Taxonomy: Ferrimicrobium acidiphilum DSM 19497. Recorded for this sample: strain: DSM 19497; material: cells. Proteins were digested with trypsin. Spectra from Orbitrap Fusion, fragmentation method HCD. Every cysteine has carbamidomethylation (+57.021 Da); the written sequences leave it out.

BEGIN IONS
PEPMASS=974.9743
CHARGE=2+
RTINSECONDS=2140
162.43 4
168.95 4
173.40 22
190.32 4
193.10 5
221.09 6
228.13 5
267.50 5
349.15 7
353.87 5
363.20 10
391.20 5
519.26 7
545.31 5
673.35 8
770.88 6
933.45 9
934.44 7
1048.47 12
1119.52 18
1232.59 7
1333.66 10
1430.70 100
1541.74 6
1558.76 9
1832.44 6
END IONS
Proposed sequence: AVGYQPTLADEMGALQER
ID confidence: 0.99
PTMs: none
Elemental formula: C83H133N23O29S
Precursor mass error: -1.0 ppm
Matched intensity: 81%
Cleavages seen: 10 of 17
Protein match: ATP synthase subunit beta (atpD1, A0A0D8FYN2)
Species: Ferrimicrobium acidiphilum
Termini: one end was not made by the enzyme
Fragment ions: 193.10 = internal GY-28, 221.09 = internal GY, 228.13 = b3, 349.15 = internal GYQ, 363.20 = a4, 391.20 = b4, 519.26 = b5, 545.31 = y4, 673.35 = y6, 770.88 = y14-18^2+, 933.45 = y8, 1048.47 = y9, 1119.52 = y10, 1232.59 = y11, 1333.66 = y12, 1430.70 = y13, 1541.74 = y14-17, 1558.76 = y14